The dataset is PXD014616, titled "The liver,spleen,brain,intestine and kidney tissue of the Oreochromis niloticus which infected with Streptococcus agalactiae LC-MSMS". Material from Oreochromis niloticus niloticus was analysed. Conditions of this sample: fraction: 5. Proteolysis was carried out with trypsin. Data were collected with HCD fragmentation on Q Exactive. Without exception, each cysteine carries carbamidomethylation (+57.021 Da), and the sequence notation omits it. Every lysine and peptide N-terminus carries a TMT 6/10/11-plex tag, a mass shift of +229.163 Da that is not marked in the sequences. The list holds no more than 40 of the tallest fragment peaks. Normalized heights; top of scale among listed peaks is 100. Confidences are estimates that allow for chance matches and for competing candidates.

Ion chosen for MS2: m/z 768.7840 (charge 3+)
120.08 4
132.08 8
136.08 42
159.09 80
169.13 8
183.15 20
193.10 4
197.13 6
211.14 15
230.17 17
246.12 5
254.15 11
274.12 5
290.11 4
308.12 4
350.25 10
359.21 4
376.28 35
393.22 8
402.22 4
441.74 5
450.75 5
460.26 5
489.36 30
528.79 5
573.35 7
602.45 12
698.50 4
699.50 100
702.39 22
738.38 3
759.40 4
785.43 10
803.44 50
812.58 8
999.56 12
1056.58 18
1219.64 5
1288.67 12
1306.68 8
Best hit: ETLETPVGYSWLPLLK, very high, 99%
Mods: only the fixed ones; Chemical formula: C104[13C]8H176N20[15N]2O29; Monoisotopic mass: 2303.3183 Da; Intensity explained: 91%; Bond coverage: 14 of 15; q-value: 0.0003; Protein match: Dedicator of cytokinesis 10 (DOCK10, A0A669DKM0); Organism: Oreochromis niloticus; Measured neutral mass: 2303.330 Da
Ions assigned: 376.28 = y1; 489.36 = y2; 602.45 = y3; 699.50 = y4; 350.25 = y4++; 812.58 = y5; 359.21 = b1; 460.26 = b2; 573.35 = b3; 702.39 = b4; 803.44 = b5; 999.56 = b7; 1056.58 = b8; 1219.64 = b9; 1306.68 = b10; 785.43 = b5-H2O; 1288.67 = b10-H2O; 169.13 = int PV-CO; 183.15 = int LP-CO; 197.13 = int PV; 211.14 = int LP; 246.12 = int SW-CO; 254.15 = int PVG; 274.12 = int SW; 290.11 = int GYS-H2O; 308.12 = int GYS; 136.08 = imm(Y); 159.09 = imm(W); 230.17 = intact tag